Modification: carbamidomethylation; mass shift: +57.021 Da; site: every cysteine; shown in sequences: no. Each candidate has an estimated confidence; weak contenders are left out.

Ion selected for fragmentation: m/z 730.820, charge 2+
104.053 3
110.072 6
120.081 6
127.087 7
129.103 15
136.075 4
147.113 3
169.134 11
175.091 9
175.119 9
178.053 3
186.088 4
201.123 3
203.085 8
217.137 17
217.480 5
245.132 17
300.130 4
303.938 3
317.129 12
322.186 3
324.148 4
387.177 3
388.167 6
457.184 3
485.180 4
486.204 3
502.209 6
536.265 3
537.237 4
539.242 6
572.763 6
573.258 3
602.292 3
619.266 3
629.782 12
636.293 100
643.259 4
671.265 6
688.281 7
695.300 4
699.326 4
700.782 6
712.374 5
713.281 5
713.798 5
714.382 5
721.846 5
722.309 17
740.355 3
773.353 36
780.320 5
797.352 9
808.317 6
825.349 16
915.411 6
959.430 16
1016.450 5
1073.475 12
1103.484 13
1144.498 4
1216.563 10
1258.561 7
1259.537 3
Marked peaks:
y1 +R 175.119
y2 +F 322.186
y4 +GC 539.242
y5 +P 636.293
y6 +H 773.353
y6(2+) 387.177
y7 +W 959.430
y8 +N 1073.475
y8(2+) 537.237
y9 +A 1144.498
y9(2+) 572.763
y10 +N 1258.561
y10(2+) 629.782
y11(2+) +M 695.300
b2 +AM 203.085
b3 +N 317.129
b4 +A 388.167
b5 +N 502.209
b6 +W 688.281
b7 +H 825.349
y5-NH3 619.266
b5-NH3 485.180
b6-NH3 671.265
b7-NH3 808.317
a2 175.091
a7 797.352
precursor-NH3(2+) 722.309
internal NA 186.088
internal NAN 300.130
internal WH 324.148
imm(M) 104.053
imm(H) 110.072
imm(F) 120.081
Likeliest peptide: AMNANWHPGCFR (confident)
Modifications: only the fixed ones
Molecular formula: C63H89N21O16S2
Monoisotopic mass: 1459.6238 Da
Intensity explained: 66%
Backbone bonds with an ion: 10 of 11
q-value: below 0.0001
Source protein: LIM and senescent cell antigen-like-containing domain protein 2 (Lims2, Q91XD2)
Protein positions: 90-101
Protein's organism: Mus musculus
Measured neutral mass: 1459.625 Da
Order not fixed by the main ion series: G9-C10

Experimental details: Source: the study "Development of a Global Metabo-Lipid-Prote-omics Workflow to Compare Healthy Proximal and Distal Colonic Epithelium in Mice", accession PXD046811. Source species: Mus musculus. Conditions of this sample: genotype: wild type; health: healthy. Proteins were cut into peptides with trypsin. Acquired on Q Exactive HF-X with HCD.